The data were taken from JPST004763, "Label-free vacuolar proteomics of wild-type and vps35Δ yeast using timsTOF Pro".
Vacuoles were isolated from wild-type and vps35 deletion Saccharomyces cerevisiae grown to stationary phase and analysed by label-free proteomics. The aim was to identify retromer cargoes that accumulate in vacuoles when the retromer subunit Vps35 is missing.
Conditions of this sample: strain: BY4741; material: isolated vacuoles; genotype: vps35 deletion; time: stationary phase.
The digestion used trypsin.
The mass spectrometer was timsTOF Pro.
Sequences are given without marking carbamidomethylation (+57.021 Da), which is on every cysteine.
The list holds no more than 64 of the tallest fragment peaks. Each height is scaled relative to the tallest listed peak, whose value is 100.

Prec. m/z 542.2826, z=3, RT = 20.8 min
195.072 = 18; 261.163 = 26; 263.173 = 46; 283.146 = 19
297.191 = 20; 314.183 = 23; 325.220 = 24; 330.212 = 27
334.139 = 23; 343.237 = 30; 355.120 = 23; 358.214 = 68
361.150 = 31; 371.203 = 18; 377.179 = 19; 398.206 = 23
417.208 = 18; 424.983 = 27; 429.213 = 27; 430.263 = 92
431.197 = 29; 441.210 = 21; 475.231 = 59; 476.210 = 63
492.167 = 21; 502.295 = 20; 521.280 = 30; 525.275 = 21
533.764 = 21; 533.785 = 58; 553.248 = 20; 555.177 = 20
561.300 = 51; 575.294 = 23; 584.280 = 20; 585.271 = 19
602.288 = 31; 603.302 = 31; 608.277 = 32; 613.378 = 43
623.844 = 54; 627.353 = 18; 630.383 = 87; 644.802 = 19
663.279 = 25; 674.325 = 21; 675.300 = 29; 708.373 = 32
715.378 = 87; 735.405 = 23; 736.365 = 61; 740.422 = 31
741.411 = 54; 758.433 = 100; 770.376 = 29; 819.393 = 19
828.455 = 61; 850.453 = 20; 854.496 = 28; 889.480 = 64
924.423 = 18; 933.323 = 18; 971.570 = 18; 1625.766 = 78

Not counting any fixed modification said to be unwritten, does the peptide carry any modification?
None.

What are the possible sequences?
YTNPLFMQSISPVK 99%

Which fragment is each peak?
y5-18(2+): 263.173
y3-18: 325.220
y3: 343.237
internal-PLF: 358.214
b3-18: 361.150
y4: 430.263
b4: 476.210
y11(2+): 623.844
y6: 630.383
a6: 708.373
b6: 736.365
y7-18: 740.422
y7-17: 741.411
y7: 758.433
y8: 889.480

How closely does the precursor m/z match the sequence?
Computed m/z 542.2850, giving -4.4 ppm error.